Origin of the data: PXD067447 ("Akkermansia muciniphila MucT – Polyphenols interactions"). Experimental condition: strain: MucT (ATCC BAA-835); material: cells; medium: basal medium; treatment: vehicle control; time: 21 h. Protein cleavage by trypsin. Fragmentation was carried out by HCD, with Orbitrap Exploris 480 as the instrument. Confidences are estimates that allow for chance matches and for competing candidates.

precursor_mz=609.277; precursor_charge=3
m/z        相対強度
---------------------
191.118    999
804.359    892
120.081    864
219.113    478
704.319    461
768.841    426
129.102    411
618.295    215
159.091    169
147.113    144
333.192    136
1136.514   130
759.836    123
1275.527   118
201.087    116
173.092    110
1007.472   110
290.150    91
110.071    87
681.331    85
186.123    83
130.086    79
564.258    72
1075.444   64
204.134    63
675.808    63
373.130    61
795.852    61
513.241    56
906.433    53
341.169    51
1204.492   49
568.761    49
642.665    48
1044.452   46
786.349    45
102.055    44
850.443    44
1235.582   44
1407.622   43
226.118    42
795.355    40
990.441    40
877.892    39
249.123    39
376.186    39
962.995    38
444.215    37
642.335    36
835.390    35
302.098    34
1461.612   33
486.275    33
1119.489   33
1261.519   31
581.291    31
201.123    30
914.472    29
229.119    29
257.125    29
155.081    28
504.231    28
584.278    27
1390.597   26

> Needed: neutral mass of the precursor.
Using (m/z − 1.00728) × 3, the mass is 1824.809 Da.

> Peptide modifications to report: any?
None to report.

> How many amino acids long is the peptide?
16 residues.

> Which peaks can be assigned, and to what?
a2 191.118
y14++ 804.359
immonium F 120.081
b2 219.113
y12++ 704.319
y13++ 768.841
y1-H2O 129.102
y10++ 618.295
immonium W 159.091
y1 147.113
y2 333.192
y9 1136.514
y13-H2O++ 759.836
AE internal 201.087
TA internal 173.092
y8 1007.472
b3 290.150
y1-NH3 130.086
y4 564.258
y11++ 675.808
y14-NH3++ 795.852
y9++ 568.761
immonium E 102.055
y10 1235.582
y12 1407.622
y14-H2O++ 795.355
y8-NH3 990.441
y15++ 877.892
y6 835.390
EGD internal 302.098
y9-NH3 1119.489
VE-CO internal 201.123
VE internal 229.119
TA-H2O internal 155.081
y12-NH3 1390.597

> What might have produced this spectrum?
AFAEGDVETARDCQWK
Conf.: 0.99
Other possibilities: n/a

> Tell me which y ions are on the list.
y1, y2, y4, y6, y8, y9, y10, y11, y12, y13, y14 and y15.

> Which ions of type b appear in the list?
b2 and b3.

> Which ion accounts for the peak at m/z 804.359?
The ion y14++ gives the peak at m/z 804.359; it corresponds to the last 14 residues (AEGDVETARDCQWK), charge 2+.

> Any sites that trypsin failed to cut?
It contains 1, located after R11.